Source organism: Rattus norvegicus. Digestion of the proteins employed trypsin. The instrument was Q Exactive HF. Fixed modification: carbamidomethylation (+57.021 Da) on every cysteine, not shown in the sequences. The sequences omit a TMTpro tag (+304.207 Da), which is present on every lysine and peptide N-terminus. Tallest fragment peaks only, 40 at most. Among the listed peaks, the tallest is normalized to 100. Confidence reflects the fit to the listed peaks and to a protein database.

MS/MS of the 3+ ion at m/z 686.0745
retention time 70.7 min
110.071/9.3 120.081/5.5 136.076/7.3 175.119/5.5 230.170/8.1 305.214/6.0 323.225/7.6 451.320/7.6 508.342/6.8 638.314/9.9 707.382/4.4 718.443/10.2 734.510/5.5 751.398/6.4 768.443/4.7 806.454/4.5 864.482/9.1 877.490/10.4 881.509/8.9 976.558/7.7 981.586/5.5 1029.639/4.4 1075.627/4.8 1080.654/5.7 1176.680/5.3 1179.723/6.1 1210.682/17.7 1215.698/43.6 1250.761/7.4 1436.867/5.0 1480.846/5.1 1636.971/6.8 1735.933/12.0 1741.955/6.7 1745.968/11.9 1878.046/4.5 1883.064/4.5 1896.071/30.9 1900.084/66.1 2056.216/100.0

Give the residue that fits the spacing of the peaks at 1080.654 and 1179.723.
Observed 99.069, residue mass 99.068, matched to valine (V).

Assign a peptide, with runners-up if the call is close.
DKEVVAVSVAGAFR
Confidence: 0.99

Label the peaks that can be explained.
precursor: 2056.216
y9: 877.490
y10: 976.558
b6: 1250.761
y13: 1636.971
b5: 1179.723
tag ion: 305.214
b4: 1080.654
b3: 981.586
y1: 175.119
imm(F): 120.081
b8: 1436.867
y11: 1075.627
y8: 806.454
y7: 707.382

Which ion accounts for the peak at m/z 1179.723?
Peak m/z 1179.723 -> b5: the first 5 residues (DKEVV), charge 1+.

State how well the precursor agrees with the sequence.
Taking 686.0731 as the calculated m/z, the error equals +2.1 ppm.

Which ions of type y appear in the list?
y1, y7, y8, y9, y10, y11 and y13.

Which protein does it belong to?
Atlastin-1 (Atl1, Q6PST4), residues 64 to 77 (other genes whose proteins hold it: 1).